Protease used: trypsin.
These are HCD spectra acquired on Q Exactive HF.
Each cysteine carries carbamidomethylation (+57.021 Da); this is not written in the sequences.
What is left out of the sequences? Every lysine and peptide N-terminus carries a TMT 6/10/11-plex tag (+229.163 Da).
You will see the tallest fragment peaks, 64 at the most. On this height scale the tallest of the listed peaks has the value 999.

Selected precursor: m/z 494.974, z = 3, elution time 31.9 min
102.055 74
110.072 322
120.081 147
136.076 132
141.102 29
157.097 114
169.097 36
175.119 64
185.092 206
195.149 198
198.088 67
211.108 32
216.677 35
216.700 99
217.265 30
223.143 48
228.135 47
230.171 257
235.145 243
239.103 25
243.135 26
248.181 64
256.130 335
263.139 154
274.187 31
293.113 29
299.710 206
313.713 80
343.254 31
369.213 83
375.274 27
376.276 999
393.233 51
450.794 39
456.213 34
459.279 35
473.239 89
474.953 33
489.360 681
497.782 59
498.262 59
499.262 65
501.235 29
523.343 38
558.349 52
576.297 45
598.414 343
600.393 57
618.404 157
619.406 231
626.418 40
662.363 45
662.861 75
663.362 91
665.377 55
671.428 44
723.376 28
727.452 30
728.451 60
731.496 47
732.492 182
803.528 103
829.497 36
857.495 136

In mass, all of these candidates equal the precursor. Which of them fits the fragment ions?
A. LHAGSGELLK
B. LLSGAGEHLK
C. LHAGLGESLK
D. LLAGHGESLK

The answer is LLSGAGEHLK, option B. How many b and y ions does each candidate match? 5 for A, 10 for B, 4 for C and 4 for D.

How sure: confident
Matched peaks: y1 (376.276), y2 (489.360), y3 (626.418), y3^2 (313.713), b1 (343.254), b4 (600.393), b5 (671.428), b6 (728.451), b7 (857.495), b8^2 (497.782), a7 (829.497), immonium E (102.055), immonium H (110.072), whole tag (230.171)